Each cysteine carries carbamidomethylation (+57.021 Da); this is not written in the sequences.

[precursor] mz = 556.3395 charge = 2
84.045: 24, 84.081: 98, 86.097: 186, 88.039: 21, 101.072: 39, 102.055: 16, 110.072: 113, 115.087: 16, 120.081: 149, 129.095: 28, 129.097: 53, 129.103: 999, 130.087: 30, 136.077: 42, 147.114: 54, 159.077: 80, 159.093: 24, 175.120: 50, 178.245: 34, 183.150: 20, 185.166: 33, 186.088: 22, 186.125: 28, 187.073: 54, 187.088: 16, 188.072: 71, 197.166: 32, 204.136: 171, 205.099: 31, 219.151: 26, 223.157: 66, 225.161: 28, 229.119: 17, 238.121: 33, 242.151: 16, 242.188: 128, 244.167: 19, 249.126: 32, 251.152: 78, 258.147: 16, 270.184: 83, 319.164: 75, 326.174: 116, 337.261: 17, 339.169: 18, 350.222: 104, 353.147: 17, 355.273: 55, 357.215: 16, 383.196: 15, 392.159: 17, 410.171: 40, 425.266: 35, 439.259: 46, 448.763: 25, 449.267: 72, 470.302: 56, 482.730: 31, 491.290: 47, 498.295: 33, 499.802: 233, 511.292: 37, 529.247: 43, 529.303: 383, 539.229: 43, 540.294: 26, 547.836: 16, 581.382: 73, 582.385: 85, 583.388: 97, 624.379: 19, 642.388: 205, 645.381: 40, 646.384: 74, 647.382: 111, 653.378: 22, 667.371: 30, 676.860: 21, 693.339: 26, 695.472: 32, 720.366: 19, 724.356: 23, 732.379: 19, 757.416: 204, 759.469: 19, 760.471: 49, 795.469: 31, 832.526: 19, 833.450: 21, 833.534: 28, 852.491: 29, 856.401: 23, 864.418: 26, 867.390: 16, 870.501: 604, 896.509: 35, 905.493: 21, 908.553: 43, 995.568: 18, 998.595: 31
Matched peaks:
ion	m/z
y1 +K	147.114
y2 +G	204.136
y3 +D	319.164
y5 +PL	529.303
y6 +L	642.388
y7 +D	757.416
y8 +L	870.501
y9 +K	998.595
y9^2	499.802
b2 +IK	242.188
b3 +L	355.273
b4 +D	470.302
b5 +L	583.388
b8 +PLD	908.553
y1-H2O	129.103
y1-NH3	130.087
y2-H2O	186.125
y5-H2O	511.292
y6-H2O	624.379
y8-H2O	852.491
y9-NH3^2	491.290
b2-NH3	225.161
b3-H2O	337.261
prec-NH3^2	547.836
int LD	229.119
int DLP	326.174
int KLD	357.215
int PLDG	383.196
int LDLP	439.259
imm(K-NH3)	84.081
imm(L/I)	86.097
imm(D)	88.039
Leading candidate: IKLDLPLDGK [0.99]
Formula: C51H90N12O15 | Cleavages seen: 8 of 9 | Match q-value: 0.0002 | Observed mass: 1110.664 Da | Cleavage: one end was not made by the enzyme

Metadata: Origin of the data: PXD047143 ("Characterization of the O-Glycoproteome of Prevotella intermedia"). Taxon: Prevotella intermedia ATCC 25611 = DSM 20706. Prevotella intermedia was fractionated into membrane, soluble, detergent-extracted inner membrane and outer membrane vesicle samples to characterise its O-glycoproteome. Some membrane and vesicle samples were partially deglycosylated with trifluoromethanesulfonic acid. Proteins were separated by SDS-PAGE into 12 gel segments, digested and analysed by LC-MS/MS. Sample conditions: strain: ATCC 25611. Digestion protease: trypsin. The mass spectrometer was Orbitrap Fusion Lumos.